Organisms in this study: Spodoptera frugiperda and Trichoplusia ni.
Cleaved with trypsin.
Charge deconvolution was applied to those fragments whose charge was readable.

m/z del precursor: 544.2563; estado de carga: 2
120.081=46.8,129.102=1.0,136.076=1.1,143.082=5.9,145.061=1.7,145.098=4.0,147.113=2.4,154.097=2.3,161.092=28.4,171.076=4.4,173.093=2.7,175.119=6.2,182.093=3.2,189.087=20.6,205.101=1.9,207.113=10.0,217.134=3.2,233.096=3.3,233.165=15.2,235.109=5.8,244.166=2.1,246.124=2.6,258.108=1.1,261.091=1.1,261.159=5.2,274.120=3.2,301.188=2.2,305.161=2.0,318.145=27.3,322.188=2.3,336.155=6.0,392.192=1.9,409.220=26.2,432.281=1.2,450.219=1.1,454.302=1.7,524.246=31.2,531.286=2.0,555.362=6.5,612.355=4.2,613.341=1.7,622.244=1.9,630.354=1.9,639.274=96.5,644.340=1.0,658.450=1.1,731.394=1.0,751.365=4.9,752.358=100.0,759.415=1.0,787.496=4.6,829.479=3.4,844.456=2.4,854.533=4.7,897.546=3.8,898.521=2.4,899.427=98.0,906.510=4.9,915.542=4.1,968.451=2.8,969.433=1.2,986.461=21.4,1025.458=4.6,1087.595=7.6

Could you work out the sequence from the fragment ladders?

Taking the precursor at m/z 544.2563 with its charge of 2+, we get a neutral mass of 1086.498 Da.

y series from the C-terminal end, starting value H2O + H+ (19.018):
y1 175.119: +156.101 = R
y2 322.188: +147.069 = F
y3 409.220: +87.032 = S
y4 524.246: +115.026 = D
y5 639.274: +115.028 = D
y6 752.358: +113.084 = L/I
y7 899.427: +147.069 = F
y8 986.461: +87.034 = S
MH+ exceeds the last y ion by 101.04, corresponding to T

From the N-terminus, the b series, with one proton (1.007) as its origin:
b2 189.087: +188.080 = a gap (could be G + M, or S + T, in either order)
b3 336.155: +147.068 = F

The match is the peptide TSFLDDSFR. Its calculated mass is 1086.498 Da. Telling L from I takes more than these masses.

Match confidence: 99%
Fragment assignments: y6 (752.358); y7 (899.427); y5 (639.274); imm F (120.081); y4 (524.246); a2 (161.092); b3-H2O (318.145); y3 (409.220); y8 (986.461); b2 (189.087); FL-CO internal (233.165); SF-CO internal (207.113); y1 (175.119); b3 (336.155); SF internal (235.109); FL internal (261.159); b2-H2O (171.076); y8-H2O (968.451); y2 (322.188); y2-NH3 (305.161); y5-NH3 (622.244); y3-NH3 (392.192); y8-NH3 (969.433); y7^2 (450.219)